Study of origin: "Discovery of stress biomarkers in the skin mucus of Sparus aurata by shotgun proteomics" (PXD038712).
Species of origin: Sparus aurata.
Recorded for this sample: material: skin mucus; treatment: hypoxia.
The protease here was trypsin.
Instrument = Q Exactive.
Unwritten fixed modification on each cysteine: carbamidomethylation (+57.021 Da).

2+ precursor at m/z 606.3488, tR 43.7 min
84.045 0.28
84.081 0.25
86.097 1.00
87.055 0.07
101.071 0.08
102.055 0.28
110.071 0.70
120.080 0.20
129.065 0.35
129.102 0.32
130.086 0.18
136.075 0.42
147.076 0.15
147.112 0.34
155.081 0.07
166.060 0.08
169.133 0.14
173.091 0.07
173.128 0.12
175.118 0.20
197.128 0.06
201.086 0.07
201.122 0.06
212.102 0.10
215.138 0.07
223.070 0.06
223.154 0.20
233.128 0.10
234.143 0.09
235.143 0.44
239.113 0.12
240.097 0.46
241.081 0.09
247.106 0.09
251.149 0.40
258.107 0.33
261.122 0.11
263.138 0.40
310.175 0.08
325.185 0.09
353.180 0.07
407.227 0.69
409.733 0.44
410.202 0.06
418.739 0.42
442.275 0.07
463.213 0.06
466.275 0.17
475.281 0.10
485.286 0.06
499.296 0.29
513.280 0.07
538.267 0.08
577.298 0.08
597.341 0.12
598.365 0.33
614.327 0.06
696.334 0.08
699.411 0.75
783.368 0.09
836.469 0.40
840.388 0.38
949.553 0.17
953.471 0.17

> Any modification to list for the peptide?
The answer is no.

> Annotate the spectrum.
  175.118 y1 +R
  442.275 y4 +PVA
  499.296 y5 +G
  598.365 y6 +V
  699.411 y7 +T
  836.469 y8 +H
  418.739 y8++
  949.553 y9 +I
  475.281 y9++
  263.138 b2 +YV
  513.280 b4 +IH
  614.327 b5 +T
  409.733 y8-H2O++
  466.275 y9-H2O++
  235.143 a2
  485.286 a4
  597.341 precursor-H2O++
  155.081 internal-GP
  169.133 internal-PV-CO
  173.128 internal-TV-CO
  197.128 internal-PV
  201.122 internal-TV
  223.154 internal-IH-CO
  239.113 internal-HT
  251.149 internal-IH
  325.185 internal-GPVA
  86.097 L/I immonium
  110.071 H immonium
  136.075 Y immonium

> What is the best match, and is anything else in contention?
YVIHTVGPVAR [0.99]

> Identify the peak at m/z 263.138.
m/z 263.138 is labelled b2, which refers to the first 2 residues (YV), charge 1+.

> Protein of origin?
Mono-ADP ribosylhydrolase 2 (macrod2, A0A671YPJ0), residues 134 to 144.

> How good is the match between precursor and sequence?
Calculated m/z: 606.3484; error: +0.7 ppm.

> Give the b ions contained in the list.
b2, b4 and b5.